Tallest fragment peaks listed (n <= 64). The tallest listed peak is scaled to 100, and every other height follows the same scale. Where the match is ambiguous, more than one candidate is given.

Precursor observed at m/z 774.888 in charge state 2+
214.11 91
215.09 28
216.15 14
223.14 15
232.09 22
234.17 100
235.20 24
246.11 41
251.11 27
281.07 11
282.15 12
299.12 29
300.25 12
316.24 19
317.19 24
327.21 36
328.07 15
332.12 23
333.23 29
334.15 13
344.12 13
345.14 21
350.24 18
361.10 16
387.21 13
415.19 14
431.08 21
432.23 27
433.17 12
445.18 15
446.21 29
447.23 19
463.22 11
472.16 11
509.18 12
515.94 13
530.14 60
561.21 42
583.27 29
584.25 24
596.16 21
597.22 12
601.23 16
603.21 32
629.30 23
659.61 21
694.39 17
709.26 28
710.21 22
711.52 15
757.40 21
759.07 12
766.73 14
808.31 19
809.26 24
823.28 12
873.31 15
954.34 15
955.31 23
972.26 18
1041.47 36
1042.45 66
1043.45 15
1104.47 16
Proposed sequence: GSSLYSDQQHLVSK
Confidence: 99%
PTMs: none | Monoisotopic mass: 1547.7580 Da | Source protein: Uncharacterized membrane protein YvbJ (yvbJ, O32247) | Organism: Bacillus subtilis | Precursor neutral mass: 1547.761 Da | Order not fixed by the main ion series: G1-S3, D7-Q9, S13-K14
Peak labels:
214.11 91 b3-H2O
215.09 28 ?
216.15 14 ?
223.14 15 ?
232.09 22 b3
234.17 100 y2
235.20 24 ?
246.11 41 ?
251.11 27 ?
281.07 11 ?
282.15 12 ?
299.12 29 ?
300.25 12 ?
316.24 19 ?
317.19 24 a4
327.21 36 b4-H2O
328.07 15 ?
332.12 23 ?
333.23 29 y3
334.15 13 ?
344.12 13 ?
345.14 21 b4
350.24 18 ?
361.10 16 ?
387.21 13 ?
415.19 14 ?
431.08 21 ?
432.23 27 ?
433.17 12 ?
445.18 15 ?
446.21 29 y4
447.23 19 ?
463.22 11 ?
472.16 11 ?
509.18 12 ?
515.94 13 ?
530.14 60 ?
561.21 42 ?
583.27 29 y5
584.25 24 ?
596.16 21 ?
597.22 12 ?
601.23 16 ?
603.21 32 y10++
629.30 23 ?
659.61 21 ?
694.39 17 ?
709.26 28 ?
710.21 22 ?
711.52 15 ?
757.40 21 ?
759.07 12 ?
766.73 14 ?
808.31 19 ?
809.26 24 ?
823.28 12 ?
873.31 15 ?
954.34 15 y8
955.31 23 ?
972.26 18 ?
1041.47 36 y9
1042.45 66 ?
1043.45 15 ?
1104.47 16 ?

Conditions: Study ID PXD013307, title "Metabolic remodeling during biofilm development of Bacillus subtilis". The sample was taken from Bacillus subtilis subsp. subtilis NCIB 3610 = ATCC 6051 = DSM 10. Sample details: strain: NCIB 3610; material: pellicle biofilm cells; time: 28 h. The proteins were cleaved with trypsin. Fragmentation | HCD. Fragment masses are of low resolution, good to about 0.5 m/z.